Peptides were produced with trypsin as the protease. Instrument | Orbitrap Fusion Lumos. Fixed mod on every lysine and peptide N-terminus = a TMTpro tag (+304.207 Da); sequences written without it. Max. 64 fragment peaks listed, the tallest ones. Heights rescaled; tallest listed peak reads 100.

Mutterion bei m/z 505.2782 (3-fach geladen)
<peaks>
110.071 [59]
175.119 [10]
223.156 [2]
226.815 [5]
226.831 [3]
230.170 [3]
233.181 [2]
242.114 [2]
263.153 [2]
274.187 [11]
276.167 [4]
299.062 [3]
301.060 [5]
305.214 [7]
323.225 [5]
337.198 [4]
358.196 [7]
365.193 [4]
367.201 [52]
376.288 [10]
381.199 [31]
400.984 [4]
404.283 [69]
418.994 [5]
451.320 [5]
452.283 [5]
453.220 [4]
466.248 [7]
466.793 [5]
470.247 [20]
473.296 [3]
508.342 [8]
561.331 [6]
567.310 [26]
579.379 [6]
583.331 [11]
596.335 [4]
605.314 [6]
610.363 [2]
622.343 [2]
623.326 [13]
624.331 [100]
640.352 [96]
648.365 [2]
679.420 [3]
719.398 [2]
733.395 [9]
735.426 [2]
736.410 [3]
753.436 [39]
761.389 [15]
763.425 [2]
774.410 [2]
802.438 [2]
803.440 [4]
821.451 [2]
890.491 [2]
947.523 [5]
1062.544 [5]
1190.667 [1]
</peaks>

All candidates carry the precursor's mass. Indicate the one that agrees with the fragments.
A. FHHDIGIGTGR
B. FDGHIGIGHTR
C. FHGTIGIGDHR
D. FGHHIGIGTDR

B, FDGHIGIGHTR. Matched b and y ions stand at 4 for A, 15 for B, 3 for C and 3 for D.

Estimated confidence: 99%
Assignments: 110.07 is imm. H, 175.12 is y1, 276.17 is y2, 305.21 is whole tag, 365.19 is internal-GHIG, 381.20 is b4++, 452.28 is b1, 453.22 is y4-NH3, 466.25 is b6++, 470.25 is y4, 567.31 is b2, 583.33 is y5, 596.34 is a3, 622.34 is y6-H2O, 623.33 is y6-NH3, 624.33 is b3, 640.35 is y6, 733.40 is a4, 735.43 is y7-H2O, 736.41 is y7-NH3, 753.44 is y7, 761.39 is b4, 890.49 is y8, 947.52 is y9, 1062.54 is y10
Probable second peptide in the scan: GAGASATLAGK (3+, m/z 504.64): 451.32 is y1, 508.34 is y2, 561.33 is b4, 579.38 is y3, 648.37 is b5, 719.40 is b6